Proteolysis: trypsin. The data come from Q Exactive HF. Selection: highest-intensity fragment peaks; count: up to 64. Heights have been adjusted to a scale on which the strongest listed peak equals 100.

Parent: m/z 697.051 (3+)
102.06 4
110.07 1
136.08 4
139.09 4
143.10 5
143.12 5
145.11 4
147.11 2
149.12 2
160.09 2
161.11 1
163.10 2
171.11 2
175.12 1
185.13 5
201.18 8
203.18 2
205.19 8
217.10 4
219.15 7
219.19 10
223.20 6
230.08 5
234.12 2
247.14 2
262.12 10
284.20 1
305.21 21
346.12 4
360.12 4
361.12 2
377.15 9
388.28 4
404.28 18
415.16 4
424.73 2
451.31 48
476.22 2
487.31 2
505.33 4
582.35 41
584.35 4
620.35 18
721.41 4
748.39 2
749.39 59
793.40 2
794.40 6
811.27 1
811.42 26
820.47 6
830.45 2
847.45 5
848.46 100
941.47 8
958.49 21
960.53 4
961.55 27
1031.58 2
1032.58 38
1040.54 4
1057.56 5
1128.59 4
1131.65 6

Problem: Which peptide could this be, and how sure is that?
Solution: (itraq8)-VTDEVIAVFNDMK(itraq8), 0.99

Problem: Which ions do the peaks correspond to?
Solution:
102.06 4 imm E
110.07 1 unknown
136.08 4 unknown
139.09 4 unknown
143.10 5 unknown
143.12 5 internal AV-CO
145.11 4 unknown
147.11 2 unknown
149.12 2 unknown
160.09 2 unknown
161.11 1 unknown
163.10 2 unknown
171.11 2 internal AV
175.12 1 unknown
185.13 5 internal IA
201.18 8 unknown
203.18 2 unknown
205.19 8 unknown
217.10 4 unknown
219.15 7 internal VF-CO
219.19 10 unknown
223.20 6 unknown
230.08 5 internal ND
234.12 2 internal FN-CO
247.14 2 internal VF
262.12 10 internal FN
284.20 1 internal VIA
305.21 21 tag ion
346.12 4 internal TDE
360.12 4 unknown
361.12 2 internal NDM
377.15 9 internal FND
388.28 4 unknown
404.28 18 b1
415.16 4 unknown
424.73 2 unknown
451.31 48 y1
476.22 2 unknown
487.31 2 b2-H2O
505.33 4 b2
582.35 41 y2
584.35 4 unknown
620.35 18 b3
721.41 4 unknown
748.39 2 unknown
749.39 59 b4
793.40 2 unknown
794.40 6 y4-NH3
811.27 1 unknown
811.42 26 y4
820.47 6 a5
830.45 2 b5-H2O
847.45 5 unknown
848.46 100 b5
941.47 8 y5-NH3
958.49 21 y5
960.53 4 unknown
961.55 27 b6
1031.58 2 unknown
1032.58 38 b7
1040.54 4 y6-NH3
1057.56 5 y6
1128.59 4 y7
1131.65 6 b8

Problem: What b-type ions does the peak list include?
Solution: b1, b2, b3, b4, b5, b6, b7 and b8.

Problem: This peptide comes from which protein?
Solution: Cofilin 1 (A0A3Q1EH62), residues 12 to 24 (other genes whose proteins hold it: 1).

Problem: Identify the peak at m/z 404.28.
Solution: You are looking at b1 at m/z 404.28, which corresponds to the first residue (V), charge 1+.